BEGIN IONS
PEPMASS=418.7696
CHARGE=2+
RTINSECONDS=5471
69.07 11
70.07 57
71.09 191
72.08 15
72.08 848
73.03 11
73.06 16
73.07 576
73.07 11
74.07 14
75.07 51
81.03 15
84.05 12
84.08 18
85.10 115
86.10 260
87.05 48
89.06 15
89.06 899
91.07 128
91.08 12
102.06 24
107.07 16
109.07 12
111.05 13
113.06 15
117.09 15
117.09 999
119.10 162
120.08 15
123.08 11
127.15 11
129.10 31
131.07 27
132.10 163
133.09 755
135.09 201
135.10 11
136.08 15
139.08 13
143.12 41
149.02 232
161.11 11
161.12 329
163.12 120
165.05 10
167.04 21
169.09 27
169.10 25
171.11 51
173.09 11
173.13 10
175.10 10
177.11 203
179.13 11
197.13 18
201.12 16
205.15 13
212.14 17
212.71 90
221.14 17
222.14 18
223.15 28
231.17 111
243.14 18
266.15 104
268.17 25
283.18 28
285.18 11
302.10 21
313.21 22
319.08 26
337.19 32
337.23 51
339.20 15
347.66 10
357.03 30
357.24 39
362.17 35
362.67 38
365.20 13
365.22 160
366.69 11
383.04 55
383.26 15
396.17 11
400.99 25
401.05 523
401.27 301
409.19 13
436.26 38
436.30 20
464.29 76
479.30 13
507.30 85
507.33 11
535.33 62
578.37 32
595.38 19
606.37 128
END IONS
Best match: VAAPPAVVL (90%)
PTMs: none
Precursor error: +9.4 ppm
Share of listed intensity explained: 11%
Cleavages seen: 7 of 8
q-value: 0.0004
Protein: StAR-related lipid transfer protein 8 (STARD8, Q92502)
Peak labels: immonium P at 70.07 | immonium V at 72.08 | immonium L/I at 86.10 | y1 at 132.10 | a2 at 143.12 | b2 at 171.11 | y2 at 231.17 | b4 at 339.20 | b5 at 436.26 | a6 at 479.30 | b6 at 507.30 | a7 at 578.37 | y6 at 595.38 | b7 at 606.37

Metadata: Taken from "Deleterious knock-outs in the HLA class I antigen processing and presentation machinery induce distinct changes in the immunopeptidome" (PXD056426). Source species: Homo sapiens. Sample conditions: strain: HAP1; material: cultured cells; extract: HLA class I immunopeptides (W6/32 immunoprecipitation). Sample preparation did not include digestion with a protease. Acquisition: HCD on Q Exactive HF.